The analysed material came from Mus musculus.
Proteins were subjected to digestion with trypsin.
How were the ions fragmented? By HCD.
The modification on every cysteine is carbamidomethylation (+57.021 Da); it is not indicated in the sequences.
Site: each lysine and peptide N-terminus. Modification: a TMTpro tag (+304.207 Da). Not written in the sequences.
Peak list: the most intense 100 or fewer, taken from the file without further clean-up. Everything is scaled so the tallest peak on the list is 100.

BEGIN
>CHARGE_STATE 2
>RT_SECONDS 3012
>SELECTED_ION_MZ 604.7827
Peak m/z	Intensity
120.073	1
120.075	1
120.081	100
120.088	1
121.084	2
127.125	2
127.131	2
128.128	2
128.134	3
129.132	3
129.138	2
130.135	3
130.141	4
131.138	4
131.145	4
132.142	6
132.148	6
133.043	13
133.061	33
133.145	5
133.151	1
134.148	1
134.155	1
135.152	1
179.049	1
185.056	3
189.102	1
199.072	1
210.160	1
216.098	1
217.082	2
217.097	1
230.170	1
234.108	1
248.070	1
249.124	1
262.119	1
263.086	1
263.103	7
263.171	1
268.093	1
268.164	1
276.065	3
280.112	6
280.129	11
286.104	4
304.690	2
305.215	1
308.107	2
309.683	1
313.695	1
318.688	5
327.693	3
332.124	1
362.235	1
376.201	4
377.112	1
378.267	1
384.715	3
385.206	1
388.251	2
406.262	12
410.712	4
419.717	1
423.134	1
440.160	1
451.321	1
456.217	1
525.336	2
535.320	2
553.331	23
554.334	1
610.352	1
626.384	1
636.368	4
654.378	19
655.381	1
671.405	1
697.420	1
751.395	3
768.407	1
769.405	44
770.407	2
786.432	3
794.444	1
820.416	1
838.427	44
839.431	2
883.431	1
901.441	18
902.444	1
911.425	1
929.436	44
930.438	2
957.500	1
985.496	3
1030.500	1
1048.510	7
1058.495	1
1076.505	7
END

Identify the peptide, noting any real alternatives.
TFTDCFN
Posterior probability: 0.99

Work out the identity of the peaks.
280.129: y2+
440.160: y3+
406.262: b1+
553.331: b2+
654.378: b3+
769.405: b4+
929.436: b5+
1076.505: b6+
262.119: y2-H2O+
263.103: y2-NH3+
423.134: y3-NH3+
535.320: b2-H2O+
636.368: b3-H2O+
751.395: b4-H2O+
911.425: b5-H2O+
1058.495: b6-H2O+
378.267: a1+
525.336: a2+
626.384: a3+
901.441: a5+
1048.510: a6+
199.072: int(TD-H2O)
217.082: int(TD)
248.070: int(DC-CO)
249.124: int(FT)
276.065: int(DC)
280.112: int(CF-CO)
308.107: int(CF)
377.112: int(TDC)
120.081: imm F
133.043: imm C(cam)
305.215: whole tag
127.125: reporter
127.131: reporter
128.128: reporter
128.134: reporter
129.132: reporter
129.138: reporter
130.135: reporter
130.141: reporter
131.138: reporter
131.145: reporter
132.142: reporter
132.148: reporter
133.145: reporter
133.151: reporter
134.148: reporter
134.155: reporter
135.152: reporter
121.084: imm F 13C
554.334: b2+ 13C
655.381: b3+ 13C
770.407: b4+ 13C
902.444: a5+ 13C
930.438: b5+ 13C

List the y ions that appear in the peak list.
y2 and y3.

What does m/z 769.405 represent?
Ion b4+ is the peak at m/z 769.405: the first 4 residues (TFTD), charge 1+.

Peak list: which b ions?
b1, b2, b3, b4, b5 and b6.

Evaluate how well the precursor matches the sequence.
Since the calculated m/z is 604.7825, the error works out to +0.4 ppm.